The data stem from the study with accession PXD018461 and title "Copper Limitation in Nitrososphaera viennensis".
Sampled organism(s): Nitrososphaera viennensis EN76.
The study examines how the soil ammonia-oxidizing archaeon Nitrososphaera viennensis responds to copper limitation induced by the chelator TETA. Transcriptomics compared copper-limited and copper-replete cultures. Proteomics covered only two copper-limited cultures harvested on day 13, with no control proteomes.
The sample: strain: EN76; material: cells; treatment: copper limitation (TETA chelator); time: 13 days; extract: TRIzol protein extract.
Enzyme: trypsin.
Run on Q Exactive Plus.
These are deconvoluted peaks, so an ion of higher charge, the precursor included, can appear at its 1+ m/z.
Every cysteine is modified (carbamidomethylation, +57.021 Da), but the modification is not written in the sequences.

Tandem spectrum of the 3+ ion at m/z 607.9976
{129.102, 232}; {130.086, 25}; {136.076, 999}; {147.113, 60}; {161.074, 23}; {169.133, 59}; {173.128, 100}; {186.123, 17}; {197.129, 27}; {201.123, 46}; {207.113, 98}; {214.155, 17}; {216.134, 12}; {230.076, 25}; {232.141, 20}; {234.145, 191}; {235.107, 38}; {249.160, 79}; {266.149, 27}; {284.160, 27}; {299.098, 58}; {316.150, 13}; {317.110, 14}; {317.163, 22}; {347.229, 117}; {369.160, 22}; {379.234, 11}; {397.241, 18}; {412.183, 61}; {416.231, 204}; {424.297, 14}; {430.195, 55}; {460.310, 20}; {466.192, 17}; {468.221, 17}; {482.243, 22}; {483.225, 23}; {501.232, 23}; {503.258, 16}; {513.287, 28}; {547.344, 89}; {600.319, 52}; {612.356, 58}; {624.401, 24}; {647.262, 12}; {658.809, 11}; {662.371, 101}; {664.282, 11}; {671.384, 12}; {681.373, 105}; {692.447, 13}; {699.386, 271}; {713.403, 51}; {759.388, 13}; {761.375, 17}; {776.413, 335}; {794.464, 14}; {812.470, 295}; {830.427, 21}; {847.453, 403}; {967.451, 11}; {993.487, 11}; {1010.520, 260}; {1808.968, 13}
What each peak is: y1 147.113 | y2 234.145 | y3 347.229 | y4 460.310 | y5 547.344 | y6 662.371 | y7 776.413 | y8 847.453 | y9 1010.520 | b3 317.163 | b4 416.231 | b5 513.287 | b6 612.356 | b7 699.386 | b8 812.470 | y1-H2O 129.102 | y1-NH3 130.086 | y2-H2O 216.134 | y7-NH3 759.388 | y8-NH3 830.427 | y9-NH3 993.487 | b7-H2O 681.373 | b8-H2O 794.464 | a2 161.074 | int(VP-CO) 169.133 | int(SI-CO) 173.128 | int(VP) 197.129 | int(SI) 201.123 | int(YA-CO) 207.113 | int(ND) 230.076 | int(YA) 235.107 | int(PVS-H2O) 266.149 | int(PVS) 284.160 | int(NDS-H2O) 299.098 | int(DSL) 316.150 | int(NDS) 317.110 | int(PVSI) 397.241 | int(NDSL) 430.195 | Y immonium 136.076
First choice: GMKVPVSIYANDSLISK [99%]
Monoisotopic mass: 1820.9706 Da | Bond coverage: 14 of 16 | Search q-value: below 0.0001 | Protein match: tRNA-splicing ligase RtcB (rtcB, A0A060HJR9) | Protein positions: 29-45 | Precursor neutral mass: 1820.971 Da